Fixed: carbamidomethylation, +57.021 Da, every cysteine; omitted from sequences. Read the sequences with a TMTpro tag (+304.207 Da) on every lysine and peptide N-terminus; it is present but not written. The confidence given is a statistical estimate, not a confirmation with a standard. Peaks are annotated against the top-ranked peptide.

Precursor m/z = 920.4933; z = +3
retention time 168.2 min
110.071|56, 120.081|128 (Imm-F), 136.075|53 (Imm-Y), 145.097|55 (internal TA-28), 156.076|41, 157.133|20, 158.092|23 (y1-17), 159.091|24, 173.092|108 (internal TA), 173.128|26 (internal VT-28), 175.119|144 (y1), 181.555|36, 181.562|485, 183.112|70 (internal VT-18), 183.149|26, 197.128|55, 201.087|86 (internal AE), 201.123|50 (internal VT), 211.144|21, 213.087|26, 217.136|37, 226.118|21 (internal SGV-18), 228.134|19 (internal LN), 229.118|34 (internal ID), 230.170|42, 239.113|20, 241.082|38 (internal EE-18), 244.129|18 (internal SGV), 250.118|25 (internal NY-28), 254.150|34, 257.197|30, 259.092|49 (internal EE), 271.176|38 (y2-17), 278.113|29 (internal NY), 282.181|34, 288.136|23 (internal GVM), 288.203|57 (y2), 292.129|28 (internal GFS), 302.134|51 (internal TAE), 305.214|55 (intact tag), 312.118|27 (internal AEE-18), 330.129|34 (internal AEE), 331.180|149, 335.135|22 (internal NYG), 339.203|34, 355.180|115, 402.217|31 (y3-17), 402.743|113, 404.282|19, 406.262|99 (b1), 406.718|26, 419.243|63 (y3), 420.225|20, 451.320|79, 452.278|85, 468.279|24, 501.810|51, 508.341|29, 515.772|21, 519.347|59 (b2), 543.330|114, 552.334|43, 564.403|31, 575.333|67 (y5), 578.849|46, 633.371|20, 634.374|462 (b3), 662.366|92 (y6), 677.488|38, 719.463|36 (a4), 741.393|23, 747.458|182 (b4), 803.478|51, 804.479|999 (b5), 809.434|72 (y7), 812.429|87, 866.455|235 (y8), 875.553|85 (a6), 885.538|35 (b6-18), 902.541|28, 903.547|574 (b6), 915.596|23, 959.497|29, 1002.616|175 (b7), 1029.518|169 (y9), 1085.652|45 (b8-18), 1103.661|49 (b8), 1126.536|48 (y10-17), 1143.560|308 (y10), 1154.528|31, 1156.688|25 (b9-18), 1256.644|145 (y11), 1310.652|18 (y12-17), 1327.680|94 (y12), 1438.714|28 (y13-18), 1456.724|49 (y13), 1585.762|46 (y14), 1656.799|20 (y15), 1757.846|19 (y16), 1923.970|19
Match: TIDIGVVTAEEALNYGFSGVMLR (prob. 0.99)
Modifications: only the fixed ones
Formula: C117[13C]7H200N28[15N]2O38S
Mass error: +1.6 ppm
Share of listed intensity explained: 71%
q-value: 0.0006
Species: Homo sapiens
Observed mass: 2758.458 Da
Stretches of unproven order: G19-V20

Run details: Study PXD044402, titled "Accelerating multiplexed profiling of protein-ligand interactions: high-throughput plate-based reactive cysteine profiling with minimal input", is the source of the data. The sample was obtained from Homo sapiens. Sample conditions: strain: HEK293T; material: cell lysate; extract: DBIA-labelled cysteine peptides, streptavidin enrichment. The proteins had been digested by trypsin. Fragment spectra were generated by HCD and measured on Orbitrap Eclipse.